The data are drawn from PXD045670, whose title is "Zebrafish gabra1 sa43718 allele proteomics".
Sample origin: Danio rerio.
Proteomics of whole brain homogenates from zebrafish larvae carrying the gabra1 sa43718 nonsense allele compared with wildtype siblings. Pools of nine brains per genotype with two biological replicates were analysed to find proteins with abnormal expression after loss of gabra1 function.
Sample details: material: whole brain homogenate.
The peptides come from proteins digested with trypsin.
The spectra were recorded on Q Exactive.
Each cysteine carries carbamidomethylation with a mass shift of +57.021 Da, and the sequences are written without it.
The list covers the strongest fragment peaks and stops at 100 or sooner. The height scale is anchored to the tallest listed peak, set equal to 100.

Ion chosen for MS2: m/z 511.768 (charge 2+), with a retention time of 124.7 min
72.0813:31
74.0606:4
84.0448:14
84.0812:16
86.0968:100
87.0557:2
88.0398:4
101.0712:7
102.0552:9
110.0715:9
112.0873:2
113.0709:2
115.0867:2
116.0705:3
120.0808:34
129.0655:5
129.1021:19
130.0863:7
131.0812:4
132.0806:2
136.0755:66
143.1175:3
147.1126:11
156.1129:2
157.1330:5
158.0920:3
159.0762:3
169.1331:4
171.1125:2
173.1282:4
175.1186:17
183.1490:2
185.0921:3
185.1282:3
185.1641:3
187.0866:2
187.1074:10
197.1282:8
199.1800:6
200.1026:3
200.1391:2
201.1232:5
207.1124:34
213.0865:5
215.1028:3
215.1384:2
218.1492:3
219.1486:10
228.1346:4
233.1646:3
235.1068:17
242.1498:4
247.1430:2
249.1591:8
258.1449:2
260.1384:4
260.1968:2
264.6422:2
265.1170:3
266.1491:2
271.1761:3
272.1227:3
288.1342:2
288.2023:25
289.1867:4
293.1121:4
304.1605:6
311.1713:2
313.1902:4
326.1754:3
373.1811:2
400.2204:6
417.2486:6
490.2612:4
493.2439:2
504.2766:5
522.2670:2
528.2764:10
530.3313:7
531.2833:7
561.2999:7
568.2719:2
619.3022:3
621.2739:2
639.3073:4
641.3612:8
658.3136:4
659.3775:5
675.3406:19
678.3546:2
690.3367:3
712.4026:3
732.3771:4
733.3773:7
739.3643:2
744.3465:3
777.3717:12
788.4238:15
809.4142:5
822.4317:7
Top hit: AYLNASDLR
Confidence: almost certain
Modifications: none
Molecular formula: C44H71N13O15
Share of listed intensity explained: 43%
Cleavages seen: 6 of 8
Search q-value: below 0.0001
Observed mass: 1021.521 Da
Order taken from the database: A1-Y2, S6-D7
Peaks accounted for: 175.12 = y1; 288.20 = y2; 490.26 = y4; 561.30 = y5; 675.34 = y6; 788.42 = y7; 235.11 = b2; 158.09 = y1-NH3; 271.18 = y2-NH3; 658.31 = y6-NH3; 207.11 = a2; 131.08 = internal AS-CO; 159.08 = internal AS; 228.13 = internal LN; 86.10 = immonium L/I; 87.06 = immonium N; 88.04 = immonium D; 112.09 = immonium R-NH3; 136.08 = immonium Y
Another precursor seems to contribute: KAEAQLAYELQAAK [z=3] - 147.11 = y1; 200.14 = b2; 218.15 = y2; 289.19 = y3; 400.22 = b4; 528.28 = b5; 530.33 = y5; 641.36 = b6; 822.43 = y7